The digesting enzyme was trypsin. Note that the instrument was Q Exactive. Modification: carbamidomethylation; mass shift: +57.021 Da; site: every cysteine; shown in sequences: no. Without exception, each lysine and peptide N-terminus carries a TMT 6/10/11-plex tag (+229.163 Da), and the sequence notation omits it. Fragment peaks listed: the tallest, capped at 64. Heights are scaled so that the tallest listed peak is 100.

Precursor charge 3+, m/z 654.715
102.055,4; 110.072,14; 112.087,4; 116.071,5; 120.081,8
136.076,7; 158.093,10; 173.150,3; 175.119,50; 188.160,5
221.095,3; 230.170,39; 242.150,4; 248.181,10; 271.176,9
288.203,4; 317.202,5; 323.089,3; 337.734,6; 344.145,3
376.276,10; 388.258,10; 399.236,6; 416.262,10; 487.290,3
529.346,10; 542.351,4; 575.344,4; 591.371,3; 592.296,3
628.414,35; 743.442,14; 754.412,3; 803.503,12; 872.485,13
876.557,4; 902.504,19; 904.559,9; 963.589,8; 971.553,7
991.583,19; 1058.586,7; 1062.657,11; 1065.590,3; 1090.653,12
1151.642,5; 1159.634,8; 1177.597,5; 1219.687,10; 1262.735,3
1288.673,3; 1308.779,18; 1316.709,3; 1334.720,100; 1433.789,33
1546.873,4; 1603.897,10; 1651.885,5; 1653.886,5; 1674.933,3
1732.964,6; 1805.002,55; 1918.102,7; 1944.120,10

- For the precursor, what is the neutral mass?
  1961.123 Da, the result of (m/z minus 1.00728) times 3.

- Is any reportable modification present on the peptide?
  None to report.

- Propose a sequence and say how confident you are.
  {"SKETSVEDVIGALR": "99%"}

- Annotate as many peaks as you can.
  y1 175.119
y2 288.203
y4 416.262
y5 529.346
y6 628.414
y7 743.442
y8 872.485
y9 971.553
y10 1058.586
y11 1159.634
y12 1288.673
b1 317.202
b2^2 337.734
b3 803.503
b4 904.559
b5 991.583
b6 1090.653
b7 1219.687
b8 1334.720
b9 1433.789
b10 1546.873
b11 1603.897
b12 1674.933
y1-NH3 158.093
y2-NH3 271.176
y4-NH3 399.236
b5-H2O^2 487.290
b8-H2O 1316.709
a4 876.557
a5 963.589
a6 1062.657
internal IGA 242.150
internal VED 344.145
E immonium 102.055
R-NH3 immonium 112.087
tag ion 230.170

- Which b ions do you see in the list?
  b1, b2, b3, b4, b5, b6, b7, b8, b9, b10, b11 and b12.